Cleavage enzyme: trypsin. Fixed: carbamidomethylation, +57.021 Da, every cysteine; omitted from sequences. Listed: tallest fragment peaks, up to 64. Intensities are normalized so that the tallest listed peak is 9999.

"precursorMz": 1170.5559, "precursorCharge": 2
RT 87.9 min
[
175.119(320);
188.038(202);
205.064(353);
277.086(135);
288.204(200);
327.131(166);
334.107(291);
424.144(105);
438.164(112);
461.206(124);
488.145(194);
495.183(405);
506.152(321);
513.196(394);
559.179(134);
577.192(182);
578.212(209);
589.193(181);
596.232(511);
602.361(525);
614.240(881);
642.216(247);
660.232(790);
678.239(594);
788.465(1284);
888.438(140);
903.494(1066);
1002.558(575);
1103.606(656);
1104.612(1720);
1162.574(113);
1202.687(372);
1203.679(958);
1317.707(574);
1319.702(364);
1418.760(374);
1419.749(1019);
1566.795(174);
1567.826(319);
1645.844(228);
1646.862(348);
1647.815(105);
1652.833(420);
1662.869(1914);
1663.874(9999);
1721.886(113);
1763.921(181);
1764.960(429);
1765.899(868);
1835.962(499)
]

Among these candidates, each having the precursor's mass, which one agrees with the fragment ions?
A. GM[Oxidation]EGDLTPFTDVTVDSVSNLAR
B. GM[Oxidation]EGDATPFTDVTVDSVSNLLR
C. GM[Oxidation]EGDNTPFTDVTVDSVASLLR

B (GM[Oxidation]EGDATPFTDVTVDSVSNLLR). Matching the b and y ions to the spectrum gives 5 for A, 17 for B and 5 for C.

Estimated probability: 99%
Marked peaks: 1662.869 (y15+), 788.465 (y7+), 903.494 (y8+), 614.240 (b7-CH4SO+), 660.232 (b7-H2O+), 1103.606 (y10+), 678.239 (b7+), 1002.558 (y9+), 1317.707 (y12+), 602.361 (y5+), 513.196 (b6-CH4SO+), 1418.760 (y13+), 1202.687 (y11+), 205.064 (b2+), 506.152 (b5+), 175.119 (y1+), 334.107 (b3+), 1645.844 (y15-NH3+), 288.204 (y2+), 488.145 (b5-H2O+), 577.192 (b6+), 1763.921 (y16+), 327.131 (b4-CH4SO+), 559.179 (b6-H2O+), 461.206 (PFTD internal)